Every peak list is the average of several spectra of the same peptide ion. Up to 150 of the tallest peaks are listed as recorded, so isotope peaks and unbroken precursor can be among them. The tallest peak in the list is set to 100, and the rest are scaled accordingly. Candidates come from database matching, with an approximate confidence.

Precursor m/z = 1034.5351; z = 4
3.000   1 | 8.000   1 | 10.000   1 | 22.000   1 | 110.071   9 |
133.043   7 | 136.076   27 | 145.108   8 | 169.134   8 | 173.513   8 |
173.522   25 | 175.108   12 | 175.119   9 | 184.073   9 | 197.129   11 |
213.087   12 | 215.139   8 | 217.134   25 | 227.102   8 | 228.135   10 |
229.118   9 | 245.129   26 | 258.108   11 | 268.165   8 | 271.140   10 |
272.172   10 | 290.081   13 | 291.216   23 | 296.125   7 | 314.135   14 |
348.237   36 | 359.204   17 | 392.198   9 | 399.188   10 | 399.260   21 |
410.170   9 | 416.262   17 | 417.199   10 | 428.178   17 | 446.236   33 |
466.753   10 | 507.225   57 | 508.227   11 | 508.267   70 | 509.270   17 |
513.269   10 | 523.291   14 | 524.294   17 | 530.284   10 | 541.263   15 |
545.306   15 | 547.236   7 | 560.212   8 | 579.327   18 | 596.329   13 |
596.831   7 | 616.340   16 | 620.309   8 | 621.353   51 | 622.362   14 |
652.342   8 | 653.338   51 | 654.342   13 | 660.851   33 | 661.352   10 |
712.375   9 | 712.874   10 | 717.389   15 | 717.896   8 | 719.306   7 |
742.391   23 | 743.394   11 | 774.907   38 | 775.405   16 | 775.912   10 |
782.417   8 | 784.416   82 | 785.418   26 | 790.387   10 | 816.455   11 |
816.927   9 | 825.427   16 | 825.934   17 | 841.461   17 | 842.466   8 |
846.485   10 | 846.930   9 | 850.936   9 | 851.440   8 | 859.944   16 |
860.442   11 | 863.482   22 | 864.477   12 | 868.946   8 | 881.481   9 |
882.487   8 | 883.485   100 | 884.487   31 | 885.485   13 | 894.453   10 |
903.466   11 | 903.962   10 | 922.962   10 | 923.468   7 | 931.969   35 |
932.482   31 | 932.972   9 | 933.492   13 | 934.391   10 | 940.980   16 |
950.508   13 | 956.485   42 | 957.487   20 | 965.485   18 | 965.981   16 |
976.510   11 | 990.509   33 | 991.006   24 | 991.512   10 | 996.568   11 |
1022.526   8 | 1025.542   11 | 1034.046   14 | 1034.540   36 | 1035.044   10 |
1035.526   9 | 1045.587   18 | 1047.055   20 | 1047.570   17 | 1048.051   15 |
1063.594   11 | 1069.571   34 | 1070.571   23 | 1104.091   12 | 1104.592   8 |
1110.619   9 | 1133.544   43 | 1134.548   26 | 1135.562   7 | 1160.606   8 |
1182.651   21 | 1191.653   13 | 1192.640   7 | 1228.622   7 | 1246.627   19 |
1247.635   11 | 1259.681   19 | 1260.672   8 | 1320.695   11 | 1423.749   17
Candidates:
1) [iTRAQ4plex]-HLEEPLSLQELDTSSGVLLPFFDPDTNIVYLC[Carbamidomethyl]GK[iTRAQ4plex]: high
Modified residues: an iTRAQ 4-plex tag on the N-terminus, carbamidomethylation on C32 and an iTRAQ 4-plex tag on K34
Formula: C182[13C]6H292N42[15N]2O58S
Calculated mass: 4134.1115 Da
Matched intensity: 66%
Cleavages seen: 24 of 33
Assigned peaks:
| m/z | ion |
|---|---|
| 291.216 | y1+ +K[iTRAQ4plex] |
| 348.237 | y2+ +G |
| 508.267 | y3+ +C[Carbamidomethyl] |
| 621.353 | y4+ +L |
| 784.416 | y5+ +Y |
| 883.485 | y6+ +V |
| 996.568 | y7+ +I |
| 1110.619 | y8+ +N |
| 1423.749 | y11+ +PDT |
| 712.375 | y11++ |
| 965.485 | y15++ |
| 524.294 | b3+ +[iTRAQ4plex]-HLE |
| 653.338 | b4+ +E |
| 863.482 | b6+ +PL |
| 950.508 | b7+ +S |
| 1063.594 | b8+ +L |
| 1191.653 | b9+ +Q |
| 596.329 | b9++ |
| 1320.695 | b10+ +E |
| 660.851 | b10++ |
| 717.389 | b11++ +L |
| 774.907 | b12++ +D |
| 825.427 | b13++ +T |
| 868.946 | b14++ +S |
| 940.980 | b16++ +SG |
| 990.509 | b17++ +V |
| 1047.055 | b18++ +L |
| 956.485 | y15-H2O++ |
| 1069.571 | y17-H2O++ |
| 466.753 | b7-H2O++ |
| 1045.587 | b8-H2O+ |
| 523.291 | b8-H2O++ |
| 652.342 | b10-NH3++ |
| 859.944 | b14-H2O++ |
| 903.466 | b15-H2O++ |
| 931.969 | b16-H2O++ |
| 1034.540 | precursor++++ |
| 213.087 | internal DP |
| 217.134 | internal PF-CO |
| 227.102 | internal EP |
| 228.135 | internal NI |
| 229.118 | internal LD |
| 245.129 | internal PF |
| 258.108 | internal QE |
| 296.125 | internal PDT-H2O |
| 314.135 | internal PDT |
| 392.198 | internal PFF |
| 410.170 | internal FFD |
| 417.199 | internal LDTS |
| 428.178 | internal PDTN |
| 507.225 | internal PFFD |
| 541.263 | internal PDTNI |
| 719.306 | internal PFFDPD |
| 110.071 | imm(H) |
| 133.043 | imm(C(cam)) |
| 136.076 | imm(Y) |
| 145.108 | intact tag |
| 508.227 | internal PFFD M+1 |
| 509.270 | y3+ M+1 |
| 596.831 | b9++ M+1 |
| 622.362 | y4+ M+1 |
| 654.342 | b4+ M+1 |
| 661.352 | b10++ M+1 |
| 712.874 | y11++ M+1 |
| 717.896 | b11++ M+1 |
| 775.405 | b12++ M+1 |
| 775.912 | b12++ M+2 |
| 785.418 | y5+ M+1 |
| 825.934 | b13++ M+1 |
| 860.442 | b14-H2O++ M+1 |
| 864.477 | b6+ M+1 |
| 884.487 | y6+ M+1 |
| 885.485 | y6+ M+2 |
| 903.962 | b15-H2O++ M+1 |
| 932.482 | b16-H2O++ M+1 |
| 932.972 | b16-H2O++ M+2 |
| 965.981 | y15++ M+1 |
| 991.006 | b17++ M+1 |
| 991.512 | b17++ M+2 |
| 1047.570 | b18++ M+1 |
| 1192.640 | b9+ M+1 |

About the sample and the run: organism=Plasmodium falciparum. Fragmentation type: HCD.